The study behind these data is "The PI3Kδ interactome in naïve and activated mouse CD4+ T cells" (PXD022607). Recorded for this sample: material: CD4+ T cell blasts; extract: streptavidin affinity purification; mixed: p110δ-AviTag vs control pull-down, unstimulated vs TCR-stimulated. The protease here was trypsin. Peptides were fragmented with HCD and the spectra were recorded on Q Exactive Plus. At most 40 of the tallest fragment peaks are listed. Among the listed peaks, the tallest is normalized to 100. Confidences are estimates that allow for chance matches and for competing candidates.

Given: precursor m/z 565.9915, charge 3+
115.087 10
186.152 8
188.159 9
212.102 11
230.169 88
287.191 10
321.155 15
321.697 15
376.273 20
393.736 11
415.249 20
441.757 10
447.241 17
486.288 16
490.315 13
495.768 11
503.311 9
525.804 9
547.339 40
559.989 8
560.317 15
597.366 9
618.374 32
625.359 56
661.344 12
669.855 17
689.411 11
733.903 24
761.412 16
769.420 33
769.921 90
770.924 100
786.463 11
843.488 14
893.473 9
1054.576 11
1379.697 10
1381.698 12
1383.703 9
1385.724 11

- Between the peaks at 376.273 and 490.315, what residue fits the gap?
  With a residue mass of 114.043, asparagine (N) matches the gap of 114.042.

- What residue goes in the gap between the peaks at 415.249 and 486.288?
  That is a gap of 71.039, so it matches alanine (A) (residue mass 71.037).

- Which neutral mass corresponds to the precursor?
  Result 1694.953 Da; calc: (m/z − 1.00728) × 3.

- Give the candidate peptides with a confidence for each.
  [TMT6plex]-GGAARPNGPAAGNK[TMT6plex]
How sure: very strong

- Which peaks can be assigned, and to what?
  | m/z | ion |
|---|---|
| 230.169 | whole tag |
| 287.191 | b1+ |
| 321.697 | b5++ |
| 376.273 | y1+ |
| 393.736 | y6++ |
| 415.249 | b3+ |
| 447.241 | b8-NH3++ |
| 486.288 | b4+ |
| 490.315 | y2+ |
| 495.768 | b9-NH3++ |
| 547.339 | y3+ |
| 559.989 | parent-H2O+++ |
| 560.317 | parent-NH3+++ |
| 618.374 | y4+ |
| 625.359 | b5-NH3+ |
| 689.411 | y5+ |
| 786.463 | y6+ |
| 843.488 | y7+ |
| 893.473 | b8-NH3+ |
| 1054.576 | y9+ |

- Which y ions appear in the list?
  y1, y2, y3, y4, y5, y6, y7 and y9.

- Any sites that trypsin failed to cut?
  No missed cleavages.